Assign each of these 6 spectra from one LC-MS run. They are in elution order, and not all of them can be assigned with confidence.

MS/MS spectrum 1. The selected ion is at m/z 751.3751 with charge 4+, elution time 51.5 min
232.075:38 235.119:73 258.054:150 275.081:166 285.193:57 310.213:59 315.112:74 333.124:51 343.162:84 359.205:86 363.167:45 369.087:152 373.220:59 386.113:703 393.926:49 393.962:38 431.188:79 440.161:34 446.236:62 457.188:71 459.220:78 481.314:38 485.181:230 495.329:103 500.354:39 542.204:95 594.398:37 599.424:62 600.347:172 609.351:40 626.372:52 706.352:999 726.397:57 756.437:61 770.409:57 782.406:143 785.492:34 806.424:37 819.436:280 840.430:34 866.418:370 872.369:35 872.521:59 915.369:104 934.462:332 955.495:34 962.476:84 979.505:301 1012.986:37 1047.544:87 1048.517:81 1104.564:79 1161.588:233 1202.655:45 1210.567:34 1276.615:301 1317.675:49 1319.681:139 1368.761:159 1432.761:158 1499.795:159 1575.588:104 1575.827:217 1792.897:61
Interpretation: C[+57.0215]NQ[-17.0265]VGKPVIC[+57.0215]ATQMLESM[+15.9949]TTKPRPTR [0.30]; alternatively C[+57.0215]N[-17.0265]QVGKPVIC[+57.0215]ATQMLESM[+15.9949]TTKPRPTR [0.05]
These differ only in where the modification sits.
Peak identities, taking the likeliest candidate:
386.113: b3
866.418: b8
979.505: b9
485.181: b4
275.081: b2
1499.795: y13-CH4SO
1368.761: y12-CH4SO
1432.761: y12
369.087: b3-NH3
258.054: b2-NH3
782.406: y13^2
1319.681: y11
542.204: b5
962.476: b9-NH3
315.112: int C[+57.0215]AT-H2O
457.188: a4
1792.897: y15
373.220: y3
310.213: int PVI
285.193: int VGK
626.372: y5
333.124: int C[+57.0215]AT
609.351: y5-NH3
1210.567: b11

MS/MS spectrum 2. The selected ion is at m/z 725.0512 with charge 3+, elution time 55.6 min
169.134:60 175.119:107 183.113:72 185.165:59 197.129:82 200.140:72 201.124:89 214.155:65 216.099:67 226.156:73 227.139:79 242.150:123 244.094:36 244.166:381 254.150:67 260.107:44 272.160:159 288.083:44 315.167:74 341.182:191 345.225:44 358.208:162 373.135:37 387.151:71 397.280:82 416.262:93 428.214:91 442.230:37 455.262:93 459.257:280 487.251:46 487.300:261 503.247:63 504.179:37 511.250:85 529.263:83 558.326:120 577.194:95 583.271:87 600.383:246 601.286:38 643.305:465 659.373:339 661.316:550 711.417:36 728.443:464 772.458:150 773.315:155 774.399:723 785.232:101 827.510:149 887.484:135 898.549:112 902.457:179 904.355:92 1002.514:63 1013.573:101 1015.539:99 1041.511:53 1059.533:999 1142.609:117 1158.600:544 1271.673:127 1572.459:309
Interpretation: [+57.0215]-LTSSTNIQIVGDDLTVTNPK [0.75]
Peak identities:
1059.533: y10
774.399: b7
661.316: b6
1158.600: y11
643.305: b6-H2O
244.166: y2
659.373: y6
459.257: y4
341.182: b3-H2O
902.457: b8
358.208: y3
272.160: b2
772.458: y7
887.484: y8
1271.673: y12
242.150: int IQ
558.326: y5
1015.539: b9
428.214: b4-H2O
201.124: int TV
529.263: b5-H2O
227.139: y2-NH3
315.167: int VTN
226.156: y2-H2O
183.113: int TV-H2O
387.151: int VGDD
254.150: b2-H2O
216.099: int TN
214.155: int IQ-CO
1002.514: y9
288.083: int GDD
442.230: y4-NH3

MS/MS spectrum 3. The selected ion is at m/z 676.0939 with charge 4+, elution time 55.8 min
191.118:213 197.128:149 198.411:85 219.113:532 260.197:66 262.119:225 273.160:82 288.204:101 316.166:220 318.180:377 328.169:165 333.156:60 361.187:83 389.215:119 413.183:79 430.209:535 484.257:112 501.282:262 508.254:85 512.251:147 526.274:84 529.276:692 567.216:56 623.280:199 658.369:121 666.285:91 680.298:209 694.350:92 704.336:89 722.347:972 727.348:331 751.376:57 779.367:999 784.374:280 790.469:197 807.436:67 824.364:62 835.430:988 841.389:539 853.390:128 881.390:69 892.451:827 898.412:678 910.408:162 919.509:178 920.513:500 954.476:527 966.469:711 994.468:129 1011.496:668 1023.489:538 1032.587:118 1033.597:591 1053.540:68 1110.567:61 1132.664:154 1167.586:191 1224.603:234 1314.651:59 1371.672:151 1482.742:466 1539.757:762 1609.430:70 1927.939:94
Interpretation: LAGHEDVIMPVPAFNVINGGSH[+57.0215]AGNK [0.20]; alternatively [+57.0215]-LAGHEDVIMPVPAFNVINGGSHAGNK [0.10]; alternatively LAGHEDVIM[+57.0215]PVPAFNVINGGSHAGNK [0.10]; alternatively LAGH[+57.0215]EDVIMPVPAFNVINGGSHAGNK [0.05]
These differ only in where the modification sits.
Peak identities, taking the likeliest candidate:
835.430: b8
722.347: b7
1539.757: y15
966.469: b9
529.276: int PAFNV
898.412: y9
1011.496: y10
430.209: int PAFN
318.180: y3
727.348: y7
784.374: y8
1224.603: y12
316.166: int PAF
623.280: b6
328.169: int MPV
1371.672: y13
994.468: y10-NH3
389.215: y4
694.350: a7
704.336: b7-H2O
508.254: b5
361.187: int FNV
881.390: y9-NH3
807.436: a8
1110.567: y11
333.156: int AFN

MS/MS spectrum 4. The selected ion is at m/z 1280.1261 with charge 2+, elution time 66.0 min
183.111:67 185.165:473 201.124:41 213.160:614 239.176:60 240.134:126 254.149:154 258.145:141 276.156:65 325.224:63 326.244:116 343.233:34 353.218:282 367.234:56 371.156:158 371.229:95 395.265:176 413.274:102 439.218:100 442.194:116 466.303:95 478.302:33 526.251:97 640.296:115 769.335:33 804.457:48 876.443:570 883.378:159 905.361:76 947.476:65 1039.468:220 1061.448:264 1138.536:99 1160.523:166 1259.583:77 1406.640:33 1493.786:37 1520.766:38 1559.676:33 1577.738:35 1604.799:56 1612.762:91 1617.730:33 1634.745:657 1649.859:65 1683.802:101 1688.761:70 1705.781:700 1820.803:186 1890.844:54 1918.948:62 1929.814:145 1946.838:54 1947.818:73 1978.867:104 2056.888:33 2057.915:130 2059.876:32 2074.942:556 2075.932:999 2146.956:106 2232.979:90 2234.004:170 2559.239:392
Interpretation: VIISAPSADAPMFVVGVNENSYEK with a sodium ion in place of a proton (+21.982 Da) (unlocalised) [0.90]
Peak identities:
2075.932: y19
213.160: b2
876.443: b9
185.165: a2
2559.239: precursor
1039.468: y9
1820.803: y16
395.265: b4-H2O
2234.004: y21
883.378: y7
258.145: y2-H2O
2057.915: y19-H2O
326.244: b3
640.296: y5
2146.956: y20
1978.867: y18
413.274: b4
1683.802: y15
439.218: y3
1138.536: y10
526.251: y4
466.303: b5-H2O
1612.762: y14
183.111: int IS-H2O
276.156: y2
947.476: b10
201.124: int IS
1520.766: b15
769.335: y6

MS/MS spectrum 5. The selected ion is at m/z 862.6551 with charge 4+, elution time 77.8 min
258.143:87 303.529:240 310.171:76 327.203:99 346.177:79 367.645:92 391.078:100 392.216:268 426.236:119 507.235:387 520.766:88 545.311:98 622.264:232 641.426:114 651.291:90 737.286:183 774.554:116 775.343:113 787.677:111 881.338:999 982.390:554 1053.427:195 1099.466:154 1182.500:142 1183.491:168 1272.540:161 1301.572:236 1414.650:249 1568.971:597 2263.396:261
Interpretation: QTFTGHESDINAIIFFPSGLAFATGSDDATC[+57.0215]R picked at isotope +1 [0.90]
Peak identities:
881.338: y8
982.390: y9
507.235: y4
1414.650: b13
1301.572: b12
622.264: y5
1053.427: y10
737.286: y6
1099.466: b10-NH3
1182.500: y11-H2O
426.236: int PSGLA
651.291: b12^2
258.143: int SGL

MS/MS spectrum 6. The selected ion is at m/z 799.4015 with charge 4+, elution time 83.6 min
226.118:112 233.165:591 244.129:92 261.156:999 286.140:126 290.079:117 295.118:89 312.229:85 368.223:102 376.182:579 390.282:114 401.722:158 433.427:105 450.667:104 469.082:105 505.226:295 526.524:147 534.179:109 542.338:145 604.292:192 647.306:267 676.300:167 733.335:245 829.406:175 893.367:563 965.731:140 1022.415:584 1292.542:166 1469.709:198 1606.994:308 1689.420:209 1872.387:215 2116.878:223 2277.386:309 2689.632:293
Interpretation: IFVDDGLLSLVVLDKGPDYLEC[+57.0215]EVEN[+0.9840]GGK [0.80]
Peak identities:
261.156: b2
233.165: a2
1022.415: y9
376.182: y4
893.367: y8
505.226: y5
647.306: b6
733.335: y7
604.292: y6
286.140: int DGL
290.079: int EC[+57.0215]
244.129: y3-NH3
312.229: int LVV

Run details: Source species: Schistosoma mansoni. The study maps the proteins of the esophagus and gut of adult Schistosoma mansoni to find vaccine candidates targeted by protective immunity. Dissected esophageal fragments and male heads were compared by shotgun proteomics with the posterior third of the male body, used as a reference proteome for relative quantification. Conditions of this sample: material: esophageal fragment; time: adult, 45 days after mouse infection. Protease for the digest: trypsin.